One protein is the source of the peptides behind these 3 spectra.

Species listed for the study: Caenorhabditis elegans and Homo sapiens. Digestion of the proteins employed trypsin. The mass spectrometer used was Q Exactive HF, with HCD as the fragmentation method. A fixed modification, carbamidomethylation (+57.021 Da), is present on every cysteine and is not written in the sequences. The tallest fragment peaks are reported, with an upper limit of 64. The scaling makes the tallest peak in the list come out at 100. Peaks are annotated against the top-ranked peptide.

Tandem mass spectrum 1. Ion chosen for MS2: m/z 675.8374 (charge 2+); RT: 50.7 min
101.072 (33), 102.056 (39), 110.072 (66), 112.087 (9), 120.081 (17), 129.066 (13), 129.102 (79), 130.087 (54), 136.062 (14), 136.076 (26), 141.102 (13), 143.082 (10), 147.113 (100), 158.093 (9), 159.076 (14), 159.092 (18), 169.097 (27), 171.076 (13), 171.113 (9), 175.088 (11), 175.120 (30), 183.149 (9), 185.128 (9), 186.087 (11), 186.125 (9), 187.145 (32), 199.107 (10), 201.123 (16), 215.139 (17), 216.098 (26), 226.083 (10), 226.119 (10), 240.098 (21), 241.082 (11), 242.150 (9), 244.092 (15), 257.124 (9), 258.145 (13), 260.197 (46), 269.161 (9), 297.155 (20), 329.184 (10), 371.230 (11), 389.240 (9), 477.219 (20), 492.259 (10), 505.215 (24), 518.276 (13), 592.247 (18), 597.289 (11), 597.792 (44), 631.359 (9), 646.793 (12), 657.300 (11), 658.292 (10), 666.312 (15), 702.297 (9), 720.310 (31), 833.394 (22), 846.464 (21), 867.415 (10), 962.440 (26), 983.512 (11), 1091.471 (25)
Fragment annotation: 147.113 [y1+ +K] | 260.197 [y2+ +L] | 389.240 [y3+ +E] | 518.276 [y4+ +E] | 631.359 [y5+ +L] | 846.464 [y7+ +SQ] | 983.512 [y8+ +H] | 492.259 [y8++] | 240.098 [b2+ +[-17.0265]-QQ] | 505.215 [b4+ +QH] | 592.247 [b5+ +S] | 720.310 [b6+ +Q] | 833.394 [b7+ +L] | 962.440 [b8+ +E] | 1091.471 [b9+ +E] | 129.102 [y1-H2O+] | 130.087 [y1-NH3+] | 371.230 [y3-H2O+] | 702.297 [b6-H2O+] | 477.219 [a4+] | 216.098 [internal SQ] | 242.150 [internal QL] | 257.124 [internal QQ] | 329.184 [internal SQL] | 101.072 [imm. Q] | 102.056 [imm. E] | 110.072 [imm. H]
Plausible peptides:
- [-17.0265]-QQQHSQLEELK: very high, 99%

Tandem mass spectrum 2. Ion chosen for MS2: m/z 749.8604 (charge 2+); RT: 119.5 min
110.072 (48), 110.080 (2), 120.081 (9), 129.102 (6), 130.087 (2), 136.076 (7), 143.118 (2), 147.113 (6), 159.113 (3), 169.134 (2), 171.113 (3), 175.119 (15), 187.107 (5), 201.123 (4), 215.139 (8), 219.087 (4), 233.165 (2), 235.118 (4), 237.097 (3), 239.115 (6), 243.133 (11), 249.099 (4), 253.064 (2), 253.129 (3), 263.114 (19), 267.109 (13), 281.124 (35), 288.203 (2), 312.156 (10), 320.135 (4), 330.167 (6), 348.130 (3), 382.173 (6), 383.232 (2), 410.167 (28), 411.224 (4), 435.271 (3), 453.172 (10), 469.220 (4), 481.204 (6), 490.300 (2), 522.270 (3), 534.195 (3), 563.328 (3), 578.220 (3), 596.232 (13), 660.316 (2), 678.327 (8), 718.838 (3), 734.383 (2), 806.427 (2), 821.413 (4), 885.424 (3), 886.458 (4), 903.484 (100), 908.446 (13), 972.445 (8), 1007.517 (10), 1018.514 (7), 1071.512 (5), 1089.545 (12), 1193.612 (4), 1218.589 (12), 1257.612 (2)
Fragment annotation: 175.119 [y1+ +R] | 288.203 [y2+ +L] | 435.271 [y3+ +F] | 563.328 [y4+ +Q] | 806.427 [y6+ +GW] | 903.484 [y7+ +P] | 1018.514 [y8+ +D] | 1089.545 [y9+ +A] | 1218.589 [y10+ +E] | 678.327 [y11++ +H] | 281.124 [b2+ +[+42.0106]-TH] | 410.167 [b3+ +E] | 481.204 [b4+ +A] | 596.232 [b5+ +D] | 886.458 [y7-NH3+] | 263.114 [b2-H2O+] | 578.220 [b5-H2O+] | 253.129 [a2+] | 382.173 [a3+] | 239.115 [internal HE-CO] | 249.099 [internal HE-H2O] | 267.109 [internal HE] | 453.172 [internal HEAD] | 469.220 [internal PGWQ] | 110.072 [imm. H] | 120.081 [imm. F]
Plausible peptides:
- [+42.0106]-THEADPGWQFLR: very high, 99%
Probable second peptide in the scan: LESVVSSFESIM[+15.9949]R [z=2] - 243.133 [b2+] | 330.167 [b3+] | 522.270 [y4+] | 972.445 [y8+] | 1071.512 [y9+] | 1257.612 [y11+]

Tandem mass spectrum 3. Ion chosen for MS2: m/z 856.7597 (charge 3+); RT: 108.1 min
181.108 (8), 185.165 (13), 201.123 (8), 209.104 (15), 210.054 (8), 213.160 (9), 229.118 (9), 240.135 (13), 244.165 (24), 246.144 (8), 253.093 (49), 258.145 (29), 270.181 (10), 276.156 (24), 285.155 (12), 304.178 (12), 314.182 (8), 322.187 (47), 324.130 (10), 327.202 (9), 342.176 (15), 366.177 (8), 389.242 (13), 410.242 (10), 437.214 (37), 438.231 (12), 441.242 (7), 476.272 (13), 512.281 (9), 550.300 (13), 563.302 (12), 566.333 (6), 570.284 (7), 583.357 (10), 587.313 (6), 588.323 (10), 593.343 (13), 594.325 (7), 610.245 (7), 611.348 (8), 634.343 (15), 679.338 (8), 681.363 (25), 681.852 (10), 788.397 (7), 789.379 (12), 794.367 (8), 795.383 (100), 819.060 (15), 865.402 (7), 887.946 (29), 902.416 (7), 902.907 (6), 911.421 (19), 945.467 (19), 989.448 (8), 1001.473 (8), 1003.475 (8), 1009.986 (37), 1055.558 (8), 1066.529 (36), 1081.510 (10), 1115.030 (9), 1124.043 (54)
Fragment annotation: 276.156 [y2+ +EK] | 389.242 [y3+ +L] | 476.272 [y4+ +S] | 563.302 [y5+ +S] | 634.343 [y6+ +A] | 588.323 [y11++] | 681.363 [y13++ +AD] | 788.397 [y15++ +VD] | 887.946 [y17++ +AQ] | 945.467 [y18++ +D] | 1009.986 [y19++ +E] | 1066.529 [y20++ +L] | 1124.043 [y21++ +D] | 795.383 [y22+++ +H] | 819.060 [y23+++ +A] | 322.187 [b3+ +LAH] | 437.214 [b4+ +D] | 550.300 [b5+ +L] | 679.338 [b6+ +E] | 794.367 [b7+ +D] | 865.402 [b8+ +A] | 911.421 [b17++] | 1003.475 [b19++ +IA] | 258.145 [y2-H2O+] | 1001.473 [y19-NH3++] | 1115.030 [y21-H2O++] | 304.178 [b3-H2O+] | 902.416 [b17-H2O++] | 902.907 [b17-NH3++] | 1081.510 [b21-H2O++] | 181.108 [internal AH-CO] | 201.123 [internal SI] | 209.104 [internal AH] | 229.118 [internal DL] | 253.093 [internal HD] | 324.130 [internal AHD] | 366.177 [internal HDL]
Plausible peptides:
- LAHDLEDAQVDADRANSIASSLEK: very high, 99%

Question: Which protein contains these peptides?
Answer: MYOsin heavy chain structural genes (myo-5, Q21000, Caenorhabditis elegans).